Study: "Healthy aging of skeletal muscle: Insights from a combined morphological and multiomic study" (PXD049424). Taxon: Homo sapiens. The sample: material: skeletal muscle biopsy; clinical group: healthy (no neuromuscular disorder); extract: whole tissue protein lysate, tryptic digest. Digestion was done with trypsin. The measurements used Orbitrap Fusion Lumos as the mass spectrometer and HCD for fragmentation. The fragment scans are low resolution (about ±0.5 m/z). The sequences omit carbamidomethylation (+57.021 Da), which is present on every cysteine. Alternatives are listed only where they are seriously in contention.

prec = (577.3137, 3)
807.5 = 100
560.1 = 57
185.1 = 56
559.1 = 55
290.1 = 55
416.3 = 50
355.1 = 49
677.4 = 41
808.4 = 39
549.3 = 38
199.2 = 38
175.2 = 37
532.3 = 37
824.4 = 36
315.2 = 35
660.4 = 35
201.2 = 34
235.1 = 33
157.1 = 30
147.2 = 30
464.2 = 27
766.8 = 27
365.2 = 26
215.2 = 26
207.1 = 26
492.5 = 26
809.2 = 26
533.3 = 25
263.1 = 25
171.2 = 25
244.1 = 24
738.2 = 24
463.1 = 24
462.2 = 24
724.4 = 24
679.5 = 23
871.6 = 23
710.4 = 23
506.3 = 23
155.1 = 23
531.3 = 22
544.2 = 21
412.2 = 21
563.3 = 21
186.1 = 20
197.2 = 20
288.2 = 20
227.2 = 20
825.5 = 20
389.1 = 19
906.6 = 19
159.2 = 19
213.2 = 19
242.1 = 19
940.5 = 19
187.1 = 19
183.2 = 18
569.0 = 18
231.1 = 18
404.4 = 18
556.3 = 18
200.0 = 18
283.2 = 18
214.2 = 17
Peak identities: y1 = 147.2; y3 = 416.3; y4 = 531.3; y5 = 660.4; y6 = 807.5; y7 = 906.6; y12²⁺ = 738.2; b2 = 199.2; b6 = 563.3; b7 = 677.4; b8 = 824.4; b9²⁺ = 462.2; a2 = 171.2; y6 isotope = 808.4; b8 isotope = 825.5
Assignment: TPGPPINFVFEDIRK, secure
Modifications: none | Molecular formula: C81H124N20O22 | Monoisotopic mass: 1728.9199 Da | Precursor mass error: -0.4 ppm | Bonds covered: 10 of 14 | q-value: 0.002 | From protein: Titin (TTN, Q8WZ42) | Location: 15728-15742 | Taxon: Homo sapiens | Termini: one end was not made by the enzyme | Order not shown by the fragments: T1-P2, P4-I6, I13-R14